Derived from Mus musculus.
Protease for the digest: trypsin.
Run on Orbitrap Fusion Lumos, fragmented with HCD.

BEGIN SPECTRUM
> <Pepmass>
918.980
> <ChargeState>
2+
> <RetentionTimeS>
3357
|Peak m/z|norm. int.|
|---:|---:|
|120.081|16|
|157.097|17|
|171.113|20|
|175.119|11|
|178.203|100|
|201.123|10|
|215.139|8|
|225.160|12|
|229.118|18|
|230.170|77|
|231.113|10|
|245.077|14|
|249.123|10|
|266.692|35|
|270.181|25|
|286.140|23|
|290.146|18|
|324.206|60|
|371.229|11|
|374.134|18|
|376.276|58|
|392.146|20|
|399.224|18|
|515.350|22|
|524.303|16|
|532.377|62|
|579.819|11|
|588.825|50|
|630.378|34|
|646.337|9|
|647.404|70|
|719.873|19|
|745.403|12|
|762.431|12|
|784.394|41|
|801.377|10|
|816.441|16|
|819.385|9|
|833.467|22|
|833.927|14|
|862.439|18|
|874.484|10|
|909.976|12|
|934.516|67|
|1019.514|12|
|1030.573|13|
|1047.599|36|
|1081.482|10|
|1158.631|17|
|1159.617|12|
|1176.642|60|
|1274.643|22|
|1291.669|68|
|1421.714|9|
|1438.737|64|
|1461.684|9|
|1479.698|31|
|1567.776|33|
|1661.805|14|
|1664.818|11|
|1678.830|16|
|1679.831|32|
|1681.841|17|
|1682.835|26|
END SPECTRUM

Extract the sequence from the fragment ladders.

Precursor m/z = 918.980, charge = 2+, neutral mass = 1835.945 Da.

Take water plus a proton (19.018) as the start and read the y series from the C-terminus:
y1 376.276: +357.258 = K(+229.16)
y2 532.377: +156.101 = R
y3 647.404: +115.027 = D
y4 762.431: +115.027 = D
y5 833.467: +71.036 = A
y6 934.516: +101.049 = T
y7 1047.599: +113.083 = L/I
y8 1176.642: +129.043 = E
y9 1291.669: +115.027 = D
y10 1438.737: +147.068 = F
y11 1567.776: +129.039 = E
Mass difference, last y ion to MH+: 269.18 = a gap that could be L/I + R

b series, read from the N-terminus, starting from a proton (1.007):
b2 171.113: +170.106 = a gap that could be A + V, or G + L/I
b3 270.181: +99.068 = V
b4 399.224: +129.043 = E
b ion 1461.684: +1062.460 = an unassigned stretch
Beyond the last b ion, up to the whole peptide (MH+, less water): 357.26 = K(+229.16)

Partial sequence: (170.106 Da)VEFDELTADDRK(tmt). Leu and Ile weigh the same, so both are written L.

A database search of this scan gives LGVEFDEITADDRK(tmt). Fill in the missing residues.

170.106: LG, 170.106 by calculation
Whole peptide: calculated 1835.947 Da, measured 1835.945.

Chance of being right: 99%
Assignments:
y1: 376.276
y2: 532.377
y3: 647.404
y4: 762.431
y5: 833.467
y6: 934.516
y7: 1047.599
y7++: 524.303
y8: 1176.642
y8++: 588.825
y9: 1291.669
y9++: 646.337
y10: 1438.737
y10++: 719.873
y11: 1567.776
y11++: 784.394
y12++: 833.927
y13++: 862.439
b2: 171.113
b3: 270.181
b4: 399.224
b13: 1461.684
y2-NH3: 515.350
y3-NH3: 630.378
y4-NH3: 745.403
y5-NH3: 816.441
y7-NH3: 1030.573
y8-H2O: 1158.631
y8-NH3: 1159.617
y8-H2O++: 579.819
y9-NH3: 1274.643
y10-NH3: 1421.714
a4: 371.229
precursor-H2O++: 909.976
internal-GV: 157.097
internal-VE-CO: 201.123
internal-IT: 215.139
internal-VE: 229.118
internal-DE: 245.077
internal-GVE: 286.140
internal-EFD-H2O: 374.134
internal-EFD: 392.146
immonium F: 120.081
tag ion: 230.170